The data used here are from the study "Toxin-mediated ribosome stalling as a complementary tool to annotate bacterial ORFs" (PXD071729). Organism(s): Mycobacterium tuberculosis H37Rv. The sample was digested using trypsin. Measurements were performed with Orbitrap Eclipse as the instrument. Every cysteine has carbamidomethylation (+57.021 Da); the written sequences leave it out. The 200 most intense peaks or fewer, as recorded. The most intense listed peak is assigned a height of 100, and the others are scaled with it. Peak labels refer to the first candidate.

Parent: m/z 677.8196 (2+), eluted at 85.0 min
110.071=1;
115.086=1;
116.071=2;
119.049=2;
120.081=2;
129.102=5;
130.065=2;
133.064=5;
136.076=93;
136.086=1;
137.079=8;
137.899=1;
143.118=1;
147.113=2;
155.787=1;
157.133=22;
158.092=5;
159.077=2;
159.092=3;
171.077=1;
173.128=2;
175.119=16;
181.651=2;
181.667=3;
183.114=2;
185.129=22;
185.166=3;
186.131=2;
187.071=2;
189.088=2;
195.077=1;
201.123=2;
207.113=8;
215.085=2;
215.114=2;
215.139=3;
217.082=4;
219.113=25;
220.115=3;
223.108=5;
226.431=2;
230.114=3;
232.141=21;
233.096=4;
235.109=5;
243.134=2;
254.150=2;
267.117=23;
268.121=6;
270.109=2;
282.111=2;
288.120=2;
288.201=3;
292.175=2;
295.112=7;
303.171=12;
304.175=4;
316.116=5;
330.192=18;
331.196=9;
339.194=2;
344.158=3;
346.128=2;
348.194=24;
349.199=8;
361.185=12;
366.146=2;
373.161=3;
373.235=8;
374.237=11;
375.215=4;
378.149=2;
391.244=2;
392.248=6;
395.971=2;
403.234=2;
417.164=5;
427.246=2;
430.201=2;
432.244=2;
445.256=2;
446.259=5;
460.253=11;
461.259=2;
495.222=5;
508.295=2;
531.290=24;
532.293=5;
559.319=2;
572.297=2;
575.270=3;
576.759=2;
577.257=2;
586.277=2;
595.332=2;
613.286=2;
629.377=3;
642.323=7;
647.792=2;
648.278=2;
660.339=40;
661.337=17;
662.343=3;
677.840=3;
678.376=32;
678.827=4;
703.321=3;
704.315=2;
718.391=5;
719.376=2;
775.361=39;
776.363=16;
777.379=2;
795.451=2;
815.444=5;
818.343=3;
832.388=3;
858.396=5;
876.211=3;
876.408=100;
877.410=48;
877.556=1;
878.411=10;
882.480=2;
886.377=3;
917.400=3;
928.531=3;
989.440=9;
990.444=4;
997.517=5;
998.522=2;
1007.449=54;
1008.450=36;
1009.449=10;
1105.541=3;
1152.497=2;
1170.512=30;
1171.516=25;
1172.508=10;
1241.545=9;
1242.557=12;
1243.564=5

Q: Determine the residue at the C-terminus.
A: Arginine, i.e. R.

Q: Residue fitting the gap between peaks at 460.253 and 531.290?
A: The residue mass of alanine (A) is 71.037, which matches the gap of 71.037.

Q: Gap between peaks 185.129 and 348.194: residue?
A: Gap of 163.065 observed, consistent with residue mass 163.063 for tyrosine (Y).

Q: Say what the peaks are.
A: 175.119 = y1+, 232.141 = y2+, 361.185 = y3+, 460.253 = y4+, 531.290 = y5+, 660.339 = y6+, 775.361 = y7+, 876.408 = y8+, 1007.449 = y9+, 1170.512 = y10+, 1241.545 = y11+, 185.129 = b2+, 348.194 = b3+, 158.092 = y1-NH3+, 215.114 = y2-NH3+, 344.158 = y3-NH3+, 642.323 = y6-H2O+, 858.396 = y8-H2O+, 989.440 = y9-H2O+, 495.222 = y9-H2O++, 1152.497 = y10-H2O+, 576.759 = y10-H2O++, 157.133 = a2+, 159.077 = internal EG-CO, 187.071 = internal EG, 189.088 = internal TD-CO, 207.113 = internal AY-CO, 215.085 = internal MT-H2O, 217.082 = internal TD, 233.096 = internal MT, 235.109 = internal AY, 267.117 = internal YM-CO, 295.112 = internal YM, 316.116 = internal DEA, 346.128 = internal TDE, 417.164 = internal TDEA, 136.076 = immonium Y, 137.079 = immonium Y isotope, 186.131 = b2+ isotope, 268.121 = internal YM-CO isotope, 349.199 = b3+ isotope, 461.259 = y4+ isotope, 532.293 = y5+ isotope, 577.257 = y10-H2O++ isotope, 661.337 = y6+ isotope, 662.343 = y6+ 2nd isotope, 776.363 = y7+ isotope, 877.410 = y8+ isotope, 878.411 = y8+ 2nd isotope, 990.444 = y9-H2O+ isotope, 1008.450 = y9+ isotope, 1009.449 = y9+ 2nd isotope, 1171.516 = y10+ isotope, 1242.557 = y11+ isotope, 1243.564 = y11+ 2nd isotope

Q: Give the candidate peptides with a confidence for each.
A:
1. LAYMTDEAVEGR: 0.99

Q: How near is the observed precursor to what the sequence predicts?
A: Using the theoretical m/z of 677.8190, one obtains an error of +0.9 ppm.